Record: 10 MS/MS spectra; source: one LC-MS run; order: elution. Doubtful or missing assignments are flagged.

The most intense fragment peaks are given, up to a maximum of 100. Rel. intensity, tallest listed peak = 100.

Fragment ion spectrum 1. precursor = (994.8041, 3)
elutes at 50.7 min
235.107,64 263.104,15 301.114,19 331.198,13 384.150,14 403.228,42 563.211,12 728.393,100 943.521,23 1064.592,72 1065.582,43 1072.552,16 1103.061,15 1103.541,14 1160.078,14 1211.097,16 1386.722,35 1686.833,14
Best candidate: DFN[+0.9840]GQTNSTSEISNVSNLESKPLDANAK isolated at M+1, probability 0.65; alternatively DFNGQTNSTSEISN[+0.9840]VSNLESKPLDANAK isolated at M+1, probability 0.15; alternatively DFNGQTN[+0.9840]STSEISNVSNLESKPLDANAK isolated at M+1, probability 0.05
Peak identities (top candidate): 403.228 y4 | 728.393 y7 | 943.521 y9 | 1072.552 y10 | 1386.722 y13 | 1686.833 y16 | 263.104 b2 | 563.211 b5 | 235.107 a2 | 301.114 int(N[+0.9840]GQ)

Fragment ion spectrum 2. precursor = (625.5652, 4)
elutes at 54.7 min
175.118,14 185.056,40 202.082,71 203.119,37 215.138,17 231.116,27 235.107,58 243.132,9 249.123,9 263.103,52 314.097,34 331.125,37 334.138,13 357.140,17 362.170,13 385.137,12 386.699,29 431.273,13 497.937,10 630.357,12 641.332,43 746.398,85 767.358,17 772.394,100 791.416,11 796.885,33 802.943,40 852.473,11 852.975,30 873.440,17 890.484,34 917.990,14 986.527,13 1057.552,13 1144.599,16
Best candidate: SNEADFMVLPLHSALTPEDQKR isolated at M+1, probability 0.99
Calculated monoisotopic mass: 2497.2271 Da | Backbone bonds with an ion: 14 of 21 | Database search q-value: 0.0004 | Residues whose order the peaks leave open: S1-N2, A4-F6, P10-L11, P17-D19, Q20-K21
Peak identities: 175.118 y1 | 431.273 y3 | 772.394 y6 | 386.699 y6²⁺ | 873.440 y7 | 986.527 y8 | 1057.552 y9 | 1144.599 y10 | 641.332 y11²⁺ | 746.398 y13²⁺ | 497.937 y13³⁺ | 802.943 y14²⁺ | 852.473 y15²⁺ | 917.990 y16²⁺ | 202.082 b2 | 331.125 b3 | 185.056 b2-NH3 | 314.097 b3-NH3 | 385.137 b4-NH3 | 203.119 int(MV-CO) | 215.138 int(LT) | 231.116 int(MV) | 235.107 int(DF-CO) | 263.103 int(DF) | 334.138 int(ADF) | 852.975 y15²⁺ 13C

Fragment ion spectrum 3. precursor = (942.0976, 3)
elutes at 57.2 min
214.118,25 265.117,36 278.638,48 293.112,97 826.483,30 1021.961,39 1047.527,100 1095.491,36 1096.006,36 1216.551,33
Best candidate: YEVNQFYSVENRPESGDLEMNFR isolated at M+1, probability 0.60
Peak identities: 1021.961 y17²⁺ | 1095.491 y18²⁺ | 1216.551 y20²⁺ | 293.112 b2 | 265.117 a2 | 214.118 int(VN)

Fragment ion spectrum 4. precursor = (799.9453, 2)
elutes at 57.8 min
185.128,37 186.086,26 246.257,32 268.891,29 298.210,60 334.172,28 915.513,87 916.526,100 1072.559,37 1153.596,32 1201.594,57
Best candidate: LALVEAQDELQQLK isolated at M+1, probability 0.90
Calculated monoisotopic mass: 1596.8723 Da | Backbone bonds with an ion: 4 of 13 | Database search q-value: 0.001 | Residues whose order the peaks leave open: L1-A2, A6-K14
Peak identities: 1072.559 y9 | 1201.594 y10 | 185.128 b2 | 298.210 b3

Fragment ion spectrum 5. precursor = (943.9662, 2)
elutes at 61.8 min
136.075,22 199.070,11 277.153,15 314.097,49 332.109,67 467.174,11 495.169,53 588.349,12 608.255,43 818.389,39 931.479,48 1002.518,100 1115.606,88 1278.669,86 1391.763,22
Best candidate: DSEYLYLALDDDRLGK isolated at M+1, probability 0.99
Calculated monoisotopic mass: 1884.9105 Da | Backbone bonds with an ion: 8 of 15 | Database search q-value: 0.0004 | Residues whose order the peaks leave open: D1-E3, D12-K16
Peak identities: 588.349 y5 | 818.389 y7 | 931.479 y8 | 1002.518 y9 | 1115.606 y10 | 1278.669 y11 | 1391.763 y12 | 332.109 b3 | 495.169 b4 | 608.255 b5 | 314.097 b3-H2O | 467.174 a4 | 277.153 int(YL) | 136.075 immonium Y

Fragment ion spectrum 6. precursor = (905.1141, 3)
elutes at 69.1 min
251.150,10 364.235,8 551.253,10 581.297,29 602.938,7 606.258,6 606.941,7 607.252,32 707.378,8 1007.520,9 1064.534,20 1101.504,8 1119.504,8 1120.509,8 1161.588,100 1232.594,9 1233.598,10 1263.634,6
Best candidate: LHIYDFDNTLFATPGPTEQLYTR isolated at M+1, probability 0.90
Calculated monoisotopic mass: 2711.3231 Da | Backbone bonds with an ion: 7 of 22 | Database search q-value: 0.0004 | Residues whose order the peaks leave open: L1-H2, Y4-T9, F11-T13, P16-R23
Peak identities: 1007.520 y8 | 1064.534 y9 | 1161.588 y10 | 581.297 y10²⁺ | 251.150 b2 | 364.235 b3 | 1119.504 b9 | 1232.594 b10 | 1101.504 b9-H2O | 551.253 b9-H2O²⁺ | 1120.509 b9 13C | 1233.598 b10 13C

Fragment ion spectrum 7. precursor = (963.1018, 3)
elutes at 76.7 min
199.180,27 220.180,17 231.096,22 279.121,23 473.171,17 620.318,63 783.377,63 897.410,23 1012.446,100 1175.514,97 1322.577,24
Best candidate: LIETSTPMEDFATEFYN[+0.9840]NYSMQVR, probability 0.75; alternatively LIETSTPMEDFATEFYNN[+0.9840]YSMQVR, probability 0.15
Peak identities (top candidate): 620.318 y5 | 783.377 y6 | 897.410 y7 | 1012.446 y8 | 1175.514 y9 | 1322.577 y10 | 199.180 a2 | 231.096 int(ET) | 473.171 int(PMED)

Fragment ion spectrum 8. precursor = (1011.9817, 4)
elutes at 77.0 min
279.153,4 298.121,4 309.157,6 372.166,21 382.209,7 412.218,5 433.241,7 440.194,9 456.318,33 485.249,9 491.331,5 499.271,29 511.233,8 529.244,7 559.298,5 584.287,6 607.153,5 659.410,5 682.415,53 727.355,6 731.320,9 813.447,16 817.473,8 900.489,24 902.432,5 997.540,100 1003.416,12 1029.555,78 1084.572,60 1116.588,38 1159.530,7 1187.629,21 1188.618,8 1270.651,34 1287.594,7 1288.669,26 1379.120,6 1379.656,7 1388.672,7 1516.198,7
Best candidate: AGPTMAMAQNPWNAVMHLGHSN[+0.9840]GTVSLWSPSMPEPLVK, probability 0.55; alternatively AGPTMAMAQN[+0.9840]PWNAVMHLGHSNGTVSLWSPSMPEPLVK, probability 0.15; alternatively AGPTMAMAQNPWN[+0.9840]AVMHLGHSNGTVSLWSPSMPEPLVK, probability 0.10; alternatively AGPTMAMAQNPWNAVMHLGHSNGTVSLWSPSMPEPLVK isolated at M+1, probability 0.05
Peak identities (top candidate): 456.318 y4 | 682.415 y6 | 813.447 y7 | 900.489 y8 | 997.540 y9 | 499.271 y9²⁺ | 1084.572 y10 | 1270.651 y11 | 529.244 b6 | 731.320 b8 | 309.157 b4-H2O | 440.194 b5-H2O | 511.233 b6-H2O | 1516.198 b29-NH3²⁺ | 372.166 int(WNA)

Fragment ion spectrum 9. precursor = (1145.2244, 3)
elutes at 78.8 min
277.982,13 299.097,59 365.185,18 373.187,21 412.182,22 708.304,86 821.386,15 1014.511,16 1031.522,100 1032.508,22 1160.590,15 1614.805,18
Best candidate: NDSLPFQMLSSGAAVATQGGQNLNPLINDNSMK isolated at M+1, probability 0.60
Peak identities: 365.185 y3 | 708.304 y6 | 821.386 y7 | 1031.522 y9 | 1614.805 y15 | 1014.511 y9-NH3 | 299.097 b3-H2O | 412.182 b4-H2O | 373.187 int(PFQ)

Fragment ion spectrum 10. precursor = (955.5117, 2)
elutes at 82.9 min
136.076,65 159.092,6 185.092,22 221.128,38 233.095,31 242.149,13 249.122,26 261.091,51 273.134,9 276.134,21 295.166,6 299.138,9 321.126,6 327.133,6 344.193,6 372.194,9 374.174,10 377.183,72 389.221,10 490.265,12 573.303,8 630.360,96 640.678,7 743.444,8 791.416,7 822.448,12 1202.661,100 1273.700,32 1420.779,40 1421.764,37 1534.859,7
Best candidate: TFQIFAPSQFLPTWVK, probability 0.45; alternatively TFQLFAPSQFLPTWVK, probability 0.45
Peak identities (top candidate): 630.360 y5 | 743.444 y6 | 1202.661 y10 | 1273.700 y11 | 1420.779 y12 | 249.122 b2 | 377.183 b3 | 490.265 b4 | 822.448 y14-H2O²⁺ | 221.128 a2 | 185.092 int(PS) | 242.149 int(QI) | 276.134 int(FQ) | 389.221 int(FQI) | 573.303 int(PSQFL) | 159.092 immonium W

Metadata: The biological material was derived from Saccharomyces cerevisiae. Conditions of this sample: strain: BY4741; material: cells; genotype: ARD1-protein A tagged; treatment: bait Ard1p (NatA); extract: IgG affinity purification of translating ribosomes (sel-TRAP). Proteolysis was carried out with trypsin. Data were collected with HCD fragmentation on Q Exactive.